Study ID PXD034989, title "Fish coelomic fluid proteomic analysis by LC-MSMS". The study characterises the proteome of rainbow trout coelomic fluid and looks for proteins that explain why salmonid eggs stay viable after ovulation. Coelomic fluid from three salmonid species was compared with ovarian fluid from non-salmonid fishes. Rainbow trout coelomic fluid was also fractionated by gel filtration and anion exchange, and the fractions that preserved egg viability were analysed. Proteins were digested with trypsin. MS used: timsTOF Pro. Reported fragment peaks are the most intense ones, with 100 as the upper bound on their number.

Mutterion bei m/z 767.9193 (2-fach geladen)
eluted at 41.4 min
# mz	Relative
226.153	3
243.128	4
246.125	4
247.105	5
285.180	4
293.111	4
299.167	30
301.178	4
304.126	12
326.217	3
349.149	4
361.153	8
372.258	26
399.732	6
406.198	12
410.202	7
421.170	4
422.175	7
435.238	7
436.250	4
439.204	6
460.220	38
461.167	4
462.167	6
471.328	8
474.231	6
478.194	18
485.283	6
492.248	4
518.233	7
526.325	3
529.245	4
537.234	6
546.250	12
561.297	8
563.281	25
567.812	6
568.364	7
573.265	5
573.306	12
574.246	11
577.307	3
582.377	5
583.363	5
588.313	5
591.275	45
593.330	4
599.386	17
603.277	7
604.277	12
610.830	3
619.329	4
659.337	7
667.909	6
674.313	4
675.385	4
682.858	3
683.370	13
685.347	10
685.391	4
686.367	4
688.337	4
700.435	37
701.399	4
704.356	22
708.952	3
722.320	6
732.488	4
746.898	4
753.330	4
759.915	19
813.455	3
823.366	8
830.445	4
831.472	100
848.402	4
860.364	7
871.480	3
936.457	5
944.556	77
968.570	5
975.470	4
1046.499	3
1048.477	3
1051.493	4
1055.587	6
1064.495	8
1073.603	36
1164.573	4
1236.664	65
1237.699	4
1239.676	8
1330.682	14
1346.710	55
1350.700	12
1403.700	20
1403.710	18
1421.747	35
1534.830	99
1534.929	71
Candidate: LGQYEIMTQVKPK (0.99)
Modified residues: none
Chemical formula: C69H115N17O20S
Explained intensity: 63%
Bond coverage: 10 of 12
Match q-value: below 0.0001
Precursor neutral mass: 1533.824 Da
Annotation: 226.153 [y2-H2O], 293.111 [YE internal], 299.167 [b3], 349.149 [GQY internal], 361.153 [MTQ internal], 372.258 [y3], 406.198 [YEI internal], 421.170 [QYE internal], 460.220 [MTQV internal], 471.328 [y4], 478.194 [GQYE internal], 537.234 [YEIM internal], 563.281 [a5], 573.265 [b5-H2O], 574.246 [b5-NH3], 591.275 [b5], 599.386 [y5], 682.858 [y11++], 700.435 [y6], 704.356 [b6], 813.455 [y7-H2O], 831.472 [y7], 936.457 [b8], 944.556 [y8], 1046.499 [b9-H2O], 1055.587 [y9-H2O], 1064.495 [b9], 1073.603 [y9], 1236.664 [y10], 1346.710 [y11-H2O], 1403.710 [y12-H2O], 1421.747 [y12], 1534.830 [prec]